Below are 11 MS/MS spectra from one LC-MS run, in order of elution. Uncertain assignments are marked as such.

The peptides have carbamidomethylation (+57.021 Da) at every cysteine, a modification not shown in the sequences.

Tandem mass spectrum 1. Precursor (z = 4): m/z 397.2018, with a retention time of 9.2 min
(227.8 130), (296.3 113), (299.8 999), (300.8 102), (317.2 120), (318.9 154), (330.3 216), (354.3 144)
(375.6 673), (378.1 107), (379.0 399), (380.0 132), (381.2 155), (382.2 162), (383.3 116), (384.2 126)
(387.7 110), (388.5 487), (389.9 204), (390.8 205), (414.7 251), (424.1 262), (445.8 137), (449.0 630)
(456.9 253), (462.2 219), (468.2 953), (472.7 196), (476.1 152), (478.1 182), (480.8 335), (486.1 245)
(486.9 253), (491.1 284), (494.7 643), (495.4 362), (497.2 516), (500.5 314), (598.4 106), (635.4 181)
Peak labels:
- y(6)(2+) or y(9)(3+), 299.8
- y(14)(3+), 468.2
- b(10)(2+), 494.7
- y(13)(3+) or y(9)(2+), 449.0
- b(8)(2+), 388.5
- b(15)(3+), 480.8
- y(15)(3+), 500.5
- b(13)(2+), 635.4
- y(3), 317.2
- y(6), 598.4
Peptide: SPGPGHRSPDSGHVAK
Confidence in the match: near certain, 99%
Elemental formula: C66H104N24O22
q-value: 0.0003
Residues the ladder does not order: G3-S8, P9-D10, S11-H13, V14-A15

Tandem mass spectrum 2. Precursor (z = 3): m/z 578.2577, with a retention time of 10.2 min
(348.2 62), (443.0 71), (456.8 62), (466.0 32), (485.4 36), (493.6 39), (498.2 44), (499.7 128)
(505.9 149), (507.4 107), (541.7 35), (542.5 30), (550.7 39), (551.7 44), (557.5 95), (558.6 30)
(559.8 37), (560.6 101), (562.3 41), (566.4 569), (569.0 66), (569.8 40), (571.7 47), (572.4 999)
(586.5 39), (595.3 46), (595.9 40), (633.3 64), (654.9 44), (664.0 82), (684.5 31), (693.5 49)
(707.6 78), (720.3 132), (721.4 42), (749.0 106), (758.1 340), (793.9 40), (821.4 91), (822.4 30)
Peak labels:
- parent-18(3+), 572.4
- y(12)(2+), 566.4
- y(16)(2+), 758.1
- y(16)(3+), 505.9
- y(8), 720.3
- y(16)-18(3+), 499.7
- b(10)(2+), 507.4
- y(16)-18(2+), 749.0
- y(9), 821.4
- y(14)(2+), 664.0
- y(7), 633.3
- y(4), 348.2
- y(13)(2+), 595.3
- y(8) iso1, 721.4
- b(17)(2+), 793.9
- y(9) iso1, 822.4
Peptide: SMTSHGSSHTSGVESGGK
Confidence in the match: near certain, 99%
Elemental formula: C67H109N23O29S
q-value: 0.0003
Residues the ladder does not order: S1-M2, T3-S4, S7-H9, G12-E14, S15-G17

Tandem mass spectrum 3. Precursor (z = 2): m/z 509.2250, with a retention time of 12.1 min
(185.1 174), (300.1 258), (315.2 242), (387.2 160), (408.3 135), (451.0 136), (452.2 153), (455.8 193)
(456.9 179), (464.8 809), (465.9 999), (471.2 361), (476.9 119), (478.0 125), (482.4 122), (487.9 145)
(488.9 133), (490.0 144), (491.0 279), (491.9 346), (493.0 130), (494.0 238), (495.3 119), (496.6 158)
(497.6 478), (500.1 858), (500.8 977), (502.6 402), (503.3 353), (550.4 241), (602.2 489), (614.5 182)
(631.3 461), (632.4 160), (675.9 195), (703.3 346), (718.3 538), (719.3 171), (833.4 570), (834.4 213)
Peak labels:
- y(8)(2+), 465.9
- parent-18(2+), 500.1
- b(8)(2+), 464.8
- y(7), 833.4
- y(6), 718.3
- y(5), 631.3
- y(4), 471.2
- b(6), 703.3
- b(3), 300.1
- y(3), 315.2
- y(7) iso1, 834.4
- b(2), 185.1
- y(6) iso1, 719.3
- b(4), 387.2
- y(5) iso1, 632.4
Peptide: SPDSCRPQA
Confidence in the match: near certain, 99%
Elemental formula: C39H64N14O16S
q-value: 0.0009
Residues the ladder does not order: P7-Q8

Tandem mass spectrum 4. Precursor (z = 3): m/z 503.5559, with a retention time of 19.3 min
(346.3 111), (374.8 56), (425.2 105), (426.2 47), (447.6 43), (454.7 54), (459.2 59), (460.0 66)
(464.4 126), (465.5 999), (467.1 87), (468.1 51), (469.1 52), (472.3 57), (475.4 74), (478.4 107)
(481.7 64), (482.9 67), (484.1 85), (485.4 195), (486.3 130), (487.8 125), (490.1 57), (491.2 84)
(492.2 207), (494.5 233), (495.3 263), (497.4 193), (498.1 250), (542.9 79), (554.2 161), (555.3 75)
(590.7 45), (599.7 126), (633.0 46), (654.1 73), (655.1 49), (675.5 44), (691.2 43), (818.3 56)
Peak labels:
- y(11)(3+), 465.5
- y(4), 554.2
- y(5)(2+), 346.3
- b(8)(2+), 478.4
- y(3), 425.2
- b(9)(2+), 542.9
- y(4) iso1, 555.3
- y(10)(2+), 654.1
- y(6)(2+), 374.8
- b(7), 818.3
- y(5), 691.2
Peptide: DSRESWGHESYR
Confidence in the match: near certain, 99%
Elemental formula: C63H89N21O23
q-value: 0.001
Residues the ladder does not order: R3-W6, S10-R12

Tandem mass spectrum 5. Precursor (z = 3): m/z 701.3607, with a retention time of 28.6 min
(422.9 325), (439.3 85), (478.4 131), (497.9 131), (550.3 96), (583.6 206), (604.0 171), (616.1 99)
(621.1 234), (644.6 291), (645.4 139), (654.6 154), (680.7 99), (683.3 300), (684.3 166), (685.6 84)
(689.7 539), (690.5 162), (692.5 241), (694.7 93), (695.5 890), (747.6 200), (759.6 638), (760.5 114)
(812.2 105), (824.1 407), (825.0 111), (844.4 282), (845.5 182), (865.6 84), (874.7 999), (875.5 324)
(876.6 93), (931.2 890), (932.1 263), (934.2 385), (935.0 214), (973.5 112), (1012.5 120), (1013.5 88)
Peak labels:
- y(16)(2+), 874.7
- y(17)(2+), 931.2
- y(14)(2+), 759.6
- y(15)(2+), 824.1
- y(7)(2+), 422.9
- y(12)(2+), 644.6
- y(7), 844.4
- y(16)(3+), 583.6
- y(7) iso1, 845.5
- b(10)-18, 1012.5
- y(8), 973.5
- y(11)(2+), 616.1
- y(13)(2+), 694.7
- b(10)-18 iso1, 1013.5
- b(4)-17, 439.3
Peptide: QIITEETGSAVEPSDEIKR
Confidence in the match: near certain, 99%
Elemental formula: C88H148N24O35
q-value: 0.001
Residues the ladder does not order: Q1-I2, S9-V11, P13-R19

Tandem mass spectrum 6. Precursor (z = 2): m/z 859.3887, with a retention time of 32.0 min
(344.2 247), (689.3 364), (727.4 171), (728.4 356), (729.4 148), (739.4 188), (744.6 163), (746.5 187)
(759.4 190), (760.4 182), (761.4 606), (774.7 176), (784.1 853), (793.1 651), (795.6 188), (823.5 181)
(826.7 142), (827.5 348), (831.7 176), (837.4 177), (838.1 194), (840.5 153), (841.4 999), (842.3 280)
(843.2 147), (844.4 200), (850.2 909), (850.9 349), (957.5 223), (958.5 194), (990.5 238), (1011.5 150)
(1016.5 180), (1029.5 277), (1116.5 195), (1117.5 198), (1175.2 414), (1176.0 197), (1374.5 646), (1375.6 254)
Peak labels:
- parent-18(2+), 850.2
- b(15)(2+), 793.1
- b(13), 1374.5
- y(7), 689.3
- b(6), 728.4
- b(9), 1029.5
- b(13) iso1, 1375.6
- y(3), 344.2
- y(10), 990.5
- y(9)-17, 844.4
- b(10), 1116.5
- y(8), 760.4
- b(7)-17, 840.5
- b(9)-18, 1011.5
- b(6) iso1, 729.4
Peptide: NTHEFVETASSGNPLD
Confidence in the match: very likely, 90%
Elemental formula: C72H108N20O29
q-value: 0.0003
Residues the ladder does not order: N1-V6, E7-T8, S11-N13, P14-L15

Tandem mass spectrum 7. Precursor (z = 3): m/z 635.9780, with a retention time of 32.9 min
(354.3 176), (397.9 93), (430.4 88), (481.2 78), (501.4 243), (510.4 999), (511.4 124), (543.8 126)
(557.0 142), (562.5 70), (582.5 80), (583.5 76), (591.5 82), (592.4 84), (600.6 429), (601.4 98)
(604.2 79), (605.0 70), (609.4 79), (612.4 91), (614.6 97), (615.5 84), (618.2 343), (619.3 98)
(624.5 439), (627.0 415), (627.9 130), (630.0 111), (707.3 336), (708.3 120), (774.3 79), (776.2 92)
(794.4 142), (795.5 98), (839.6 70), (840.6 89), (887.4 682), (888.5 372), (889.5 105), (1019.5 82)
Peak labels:
- y(9)(2+), 510.4
- b(7), 887.4
- b(10)(2+), 600.6
- b(7) iso1, 888.5
- y(6), 707.3
- y(9)-18(2+), 501.4
- y(6)(2+), 354.3
- y(7), 794.4
- b(9)(2+), 557.0
- y(6) iso1, 708.3
- parent-18(3+), 630.0
- y(7)(2+), 397.9
- y(14)(2+), 840.6
- b(10)-18(2+), 591.5
- y(9), 1019.5
- b(6), 774.3
- y(4), 481.2
Peptide: LISHCYIPQSPEPDLH
Confidence in the match: very likely, 90%
Elemental formula: C85H128N22O26S
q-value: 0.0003
Residues the ladder does not order: S3-Y6, P8-Q9, P11-E12, P13-H16

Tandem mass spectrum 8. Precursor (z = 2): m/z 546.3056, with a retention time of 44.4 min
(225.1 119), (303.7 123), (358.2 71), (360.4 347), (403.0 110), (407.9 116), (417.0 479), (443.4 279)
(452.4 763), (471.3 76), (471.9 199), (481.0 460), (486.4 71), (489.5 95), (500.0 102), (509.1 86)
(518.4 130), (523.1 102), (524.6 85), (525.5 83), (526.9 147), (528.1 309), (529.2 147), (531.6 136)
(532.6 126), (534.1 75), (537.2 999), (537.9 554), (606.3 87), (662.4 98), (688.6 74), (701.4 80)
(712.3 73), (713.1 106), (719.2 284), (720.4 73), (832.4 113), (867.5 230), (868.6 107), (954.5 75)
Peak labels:
- parent-18(2+), 537.2
- b(8)(2+), 452.4
- b(7)(2+), 417.0
- b(9)(2+), 481.0
- b(6)(2+), 360.4
- b(6), 719.2
- y(8), 867.5
- b(2), 225.1
- b(7), 832.4
- y(8) iso1, 868.6
- b(5), 606.3
- b(6)-18, 701.4
- y(9), 954.5
- y(5), 486.4
Peptide: HSPFHLLAGL
Confidence in the match: near certain, 99%
Elemental formula: C52H78N14O12
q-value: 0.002
Residues the ladder does not order: P3-H5

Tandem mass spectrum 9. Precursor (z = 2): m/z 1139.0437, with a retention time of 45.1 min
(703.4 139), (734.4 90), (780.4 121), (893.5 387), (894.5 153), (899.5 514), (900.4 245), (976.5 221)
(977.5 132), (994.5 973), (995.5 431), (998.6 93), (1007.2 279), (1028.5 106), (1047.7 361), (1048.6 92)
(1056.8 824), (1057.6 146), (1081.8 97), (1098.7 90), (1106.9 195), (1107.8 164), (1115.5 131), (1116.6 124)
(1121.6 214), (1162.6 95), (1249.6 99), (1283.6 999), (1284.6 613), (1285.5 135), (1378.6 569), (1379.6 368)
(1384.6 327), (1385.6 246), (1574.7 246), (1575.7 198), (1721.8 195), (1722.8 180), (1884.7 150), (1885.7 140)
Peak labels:
- y(11), 1283.6
- b(9), 994.5
- b(19)(2+), 1056.8
- y(11) iso1, 1284.6
- b(13), 1378.6
- y(7), 899.5
- b(9) iso1, 995.5
- b(8), 893.5
- b(13) iso1, 1379.6
- y(12), 1384.6
- b(18)(2+), 1007.2
- b(15), 1574.7
- y(12) iso1, 1385.6
- y(7) iso1, 900.4
- b(9)-18, 976.5
- b(15) iso1, 1575.7
- b(16), 1721.8
- b(16) iso1, 1722.8
- b(8) iso1, 894.5
- y(5), 703.4
- b(9)-18 iso1, 977.5
- y(9), 1115.5
- b(7), 780.4
- y(8), 1028.5
- b(12), 1249.6
- y(19)(2+), 1081.8
- b(11), 1162.6
Peptide: DPSETHILTPASEPVFYQVM[+15.9949]
Confidence in the match: near certain, 99%
Elemental formula: C102H153N23O34S
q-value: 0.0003
Residues the ladder does not order: P2-I7, P10-A11, P14-V15, Y17-Q18

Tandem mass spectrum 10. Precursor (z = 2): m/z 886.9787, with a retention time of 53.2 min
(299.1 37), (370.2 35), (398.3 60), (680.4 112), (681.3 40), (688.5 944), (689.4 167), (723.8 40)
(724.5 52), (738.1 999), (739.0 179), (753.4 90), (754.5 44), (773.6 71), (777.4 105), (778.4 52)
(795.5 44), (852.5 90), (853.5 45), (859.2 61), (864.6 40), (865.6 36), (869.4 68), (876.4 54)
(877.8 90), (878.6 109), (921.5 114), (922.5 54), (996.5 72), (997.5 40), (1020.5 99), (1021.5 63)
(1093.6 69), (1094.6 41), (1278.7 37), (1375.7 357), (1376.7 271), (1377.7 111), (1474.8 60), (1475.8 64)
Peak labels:
- y(14)(2+), 738.1
- y(6), 680.4
- y(13), 1377.7
- y(10), 1020.5
- b(8), 753.4
- parent-18(2+), 877.8
- y(15)(2+), 773.6
- b(12), 1093.6
- a(10), 869.4
- y(14) iso1, 1475.8
- y(10) iso1, 1021.5
- y(14), 1474.8
- y(8), 876.4
- b(8) iso1, 754.5
- b(12) iso1, 1094.6
- y(6) iso1, 681.3
- b(4), 299.1
Peptide: GVAAPPFLGSPVPFGGFR
Confidence in the match: very likely, 90%
Elemental formula: C86H125N21O20
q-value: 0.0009
Residues the ladder does not order: G1-A3, P6-L8, G9-S10, P11-V12, P13-R18

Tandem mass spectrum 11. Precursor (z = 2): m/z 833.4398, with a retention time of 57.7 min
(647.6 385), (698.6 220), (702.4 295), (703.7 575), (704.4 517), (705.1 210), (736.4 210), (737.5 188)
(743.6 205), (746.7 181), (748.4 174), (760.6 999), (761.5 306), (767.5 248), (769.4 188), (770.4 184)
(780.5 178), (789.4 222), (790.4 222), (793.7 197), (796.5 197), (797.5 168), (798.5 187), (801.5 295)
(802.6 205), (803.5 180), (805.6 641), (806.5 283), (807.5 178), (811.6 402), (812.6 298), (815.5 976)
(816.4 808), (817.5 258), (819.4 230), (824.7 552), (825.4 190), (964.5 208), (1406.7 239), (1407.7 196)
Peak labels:
- b(14)(2+), 760.6
- parent-18(2+), 824.7
- b(12)(2+), 647.6
- y(7), 801.5
- y(6), 702.4
- b(13), 1406.7
- b(7), 736.4
- b(9), 964.5
- b(13) iso1, 1407.7
Peptide: HLSDAIVEVEEALIQ
Confidence in the match: likely, 70%
Runners-up: something unlisted (long shot, 30%)

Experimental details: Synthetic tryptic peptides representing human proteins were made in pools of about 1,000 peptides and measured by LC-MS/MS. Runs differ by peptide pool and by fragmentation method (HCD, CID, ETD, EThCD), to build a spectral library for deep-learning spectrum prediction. The sample: run type: standard; material: synthetic tryptic peptide pool. Mass spectrometer: Orbitrap Fusion ETD. Fragmentation method: CID. Fragment masses are of low resolution, good to about 0.5 m/z. Origin: chemical peptide synthesis.